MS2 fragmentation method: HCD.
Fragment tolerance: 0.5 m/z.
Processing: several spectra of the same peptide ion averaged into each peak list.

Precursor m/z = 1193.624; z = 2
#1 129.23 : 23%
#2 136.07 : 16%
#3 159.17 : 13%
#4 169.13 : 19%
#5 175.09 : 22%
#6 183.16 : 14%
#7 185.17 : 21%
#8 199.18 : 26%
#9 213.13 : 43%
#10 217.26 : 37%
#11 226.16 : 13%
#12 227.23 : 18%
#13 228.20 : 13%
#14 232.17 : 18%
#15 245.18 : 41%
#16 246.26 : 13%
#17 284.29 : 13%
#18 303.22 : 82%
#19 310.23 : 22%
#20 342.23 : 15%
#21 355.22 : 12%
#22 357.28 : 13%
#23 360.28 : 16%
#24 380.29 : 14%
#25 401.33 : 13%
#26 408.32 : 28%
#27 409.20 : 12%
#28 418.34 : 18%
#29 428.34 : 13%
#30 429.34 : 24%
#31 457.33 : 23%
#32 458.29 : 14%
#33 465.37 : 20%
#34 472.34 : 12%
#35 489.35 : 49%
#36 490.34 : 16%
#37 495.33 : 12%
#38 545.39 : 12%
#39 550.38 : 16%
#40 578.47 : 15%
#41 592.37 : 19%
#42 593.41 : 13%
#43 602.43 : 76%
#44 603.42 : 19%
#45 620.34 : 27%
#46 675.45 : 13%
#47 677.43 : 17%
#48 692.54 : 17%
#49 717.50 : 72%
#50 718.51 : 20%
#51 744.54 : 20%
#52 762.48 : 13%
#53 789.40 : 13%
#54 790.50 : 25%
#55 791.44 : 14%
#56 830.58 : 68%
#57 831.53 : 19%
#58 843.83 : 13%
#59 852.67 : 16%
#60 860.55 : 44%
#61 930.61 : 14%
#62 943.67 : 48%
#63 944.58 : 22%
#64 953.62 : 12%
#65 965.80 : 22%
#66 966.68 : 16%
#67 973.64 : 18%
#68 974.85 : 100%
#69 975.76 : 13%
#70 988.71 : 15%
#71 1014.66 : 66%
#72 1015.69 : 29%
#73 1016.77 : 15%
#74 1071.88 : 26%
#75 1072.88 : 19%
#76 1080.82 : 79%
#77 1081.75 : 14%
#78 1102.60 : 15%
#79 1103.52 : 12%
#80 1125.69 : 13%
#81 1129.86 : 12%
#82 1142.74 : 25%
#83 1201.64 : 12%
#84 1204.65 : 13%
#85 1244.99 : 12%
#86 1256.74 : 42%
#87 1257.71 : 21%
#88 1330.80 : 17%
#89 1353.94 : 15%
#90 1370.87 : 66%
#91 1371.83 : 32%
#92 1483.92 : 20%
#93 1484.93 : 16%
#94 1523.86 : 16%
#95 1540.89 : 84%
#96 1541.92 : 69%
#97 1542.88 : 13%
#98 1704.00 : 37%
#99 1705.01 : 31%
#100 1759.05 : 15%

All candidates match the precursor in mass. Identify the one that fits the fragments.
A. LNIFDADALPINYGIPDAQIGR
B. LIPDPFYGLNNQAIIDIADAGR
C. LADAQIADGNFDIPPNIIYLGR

Option B.

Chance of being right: 99%
Fragment matches:
136.07,immonium Y
175.09,y1
227.23,b2
232.17,y2
303.22,y3
401.33,y4-NH3
418.34,y4
472.34,y5-NH3
489.35,y5
490.34,y5 M+1
602.43,y6
603.42,y6 M+1
717.50,y7
718.51,y7 M+1
830.58,y8
831.53,y8 M+1
852.67,y16++
943.67,y9
944.58,y9 M+1
974.85,y18++
988.71,a9
1014.66,y10
1015.69,y10 M+1
1080.82,y20++
1102.60,a10
1125.69,y11-NH3
1142.74,y11
1256.74,y12
1257.71,y12 M+1
1370.87,y13
1371.83,y13 M+1
1483.92,y14
1484.93,y14 M+1
1523.86,y15-NH3
1540.89,y15
1541.92,y15 M+1
1704.00,y16
1705.01,y16 M+1